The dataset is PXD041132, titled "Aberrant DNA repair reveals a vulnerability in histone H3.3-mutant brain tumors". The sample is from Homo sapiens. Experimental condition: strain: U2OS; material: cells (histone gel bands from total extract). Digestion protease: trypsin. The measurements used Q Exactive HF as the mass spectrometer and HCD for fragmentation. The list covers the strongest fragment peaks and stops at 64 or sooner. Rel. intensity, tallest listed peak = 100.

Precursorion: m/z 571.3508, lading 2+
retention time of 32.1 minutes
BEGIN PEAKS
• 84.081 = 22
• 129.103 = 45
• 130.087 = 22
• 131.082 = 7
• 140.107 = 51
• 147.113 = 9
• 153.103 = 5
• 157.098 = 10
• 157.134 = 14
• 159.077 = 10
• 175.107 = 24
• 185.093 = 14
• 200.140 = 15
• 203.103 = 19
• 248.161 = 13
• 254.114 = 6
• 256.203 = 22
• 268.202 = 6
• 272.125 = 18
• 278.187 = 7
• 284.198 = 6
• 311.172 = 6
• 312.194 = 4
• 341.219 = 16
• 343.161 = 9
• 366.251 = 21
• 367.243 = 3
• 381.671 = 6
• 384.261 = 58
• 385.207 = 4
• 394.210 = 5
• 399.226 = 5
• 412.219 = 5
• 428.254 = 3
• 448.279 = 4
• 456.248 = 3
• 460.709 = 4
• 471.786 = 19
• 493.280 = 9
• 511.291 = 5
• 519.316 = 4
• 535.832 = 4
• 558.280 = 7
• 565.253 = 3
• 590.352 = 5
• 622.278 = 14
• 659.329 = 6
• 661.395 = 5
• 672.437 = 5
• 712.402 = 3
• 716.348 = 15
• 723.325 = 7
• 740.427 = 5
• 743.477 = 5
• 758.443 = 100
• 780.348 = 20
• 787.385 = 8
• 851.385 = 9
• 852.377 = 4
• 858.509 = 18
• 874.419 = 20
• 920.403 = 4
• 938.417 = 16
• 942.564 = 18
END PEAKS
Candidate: AKLANPSIVTK, 60% or AKLAPNSIVTK, 35%
The order of two neighbouring residues is in doubt.
Annotation, taking the likeliest candidate: 147.113 [y1], 248.161 [y2], 758.443 [y7], 942.564 [y9], 471.786 [y9(2+)], 535.832 [y10(2+)], 200.140 [b2], 384.261 [b4], 129.103 [y1-18], 130.087 [y1-17], 740.427 [y7-18], 366.251 [b4-18], 412.219 [int. NPSI], 84.081 [immonium K-17]